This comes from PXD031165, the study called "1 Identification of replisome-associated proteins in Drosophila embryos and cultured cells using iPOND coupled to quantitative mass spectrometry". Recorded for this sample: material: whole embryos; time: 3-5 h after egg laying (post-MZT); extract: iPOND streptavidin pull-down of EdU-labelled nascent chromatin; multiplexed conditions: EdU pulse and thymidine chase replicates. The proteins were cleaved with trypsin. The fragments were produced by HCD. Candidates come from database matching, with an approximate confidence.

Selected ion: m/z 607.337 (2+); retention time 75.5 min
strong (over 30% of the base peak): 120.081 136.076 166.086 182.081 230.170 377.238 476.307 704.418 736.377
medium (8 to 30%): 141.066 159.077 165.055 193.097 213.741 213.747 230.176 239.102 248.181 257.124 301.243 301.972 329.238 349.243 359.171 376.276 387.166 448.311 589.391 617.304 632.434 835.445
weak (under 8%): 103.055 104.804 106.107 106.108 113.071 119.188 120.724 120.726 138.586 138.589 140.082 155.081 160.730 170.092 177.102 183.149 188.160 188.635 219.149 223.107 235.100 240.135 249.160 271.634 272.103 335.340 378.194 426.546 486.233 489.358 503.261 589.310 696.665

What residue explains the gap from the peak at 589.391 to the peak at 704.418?
Between the peaks lies a gap of 115.027, matching aspartate (D), for which the residue mass is 115.027.

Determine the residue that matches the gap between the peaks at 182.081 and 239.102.
The match is glycine (G): gap 57.021, residue mass 57.021.

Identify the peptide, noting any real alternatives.
- (tmt)-FVIDIGTGY: 99%

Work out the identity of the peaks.
mz,ion
182.081,y1
239.102,y2
377.238,b1
476.307,b2
589.391,b3
704.418,b4
349.243,a1
448.311,a2
141.066,int GT-H2O
159.077,int GT
120.081,Imm-F
136.076,Imm-Y
230.170,intact tag

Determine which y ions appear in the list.
y1 and y2.

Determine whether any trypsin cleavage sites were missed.
Zero missed sites.

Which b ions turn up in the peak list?
b1, b2, b3 and b4.

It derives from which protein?
Probable prefoldin subunit 5 (Pfdn5, Q9VCZ8), residues 91 to 99.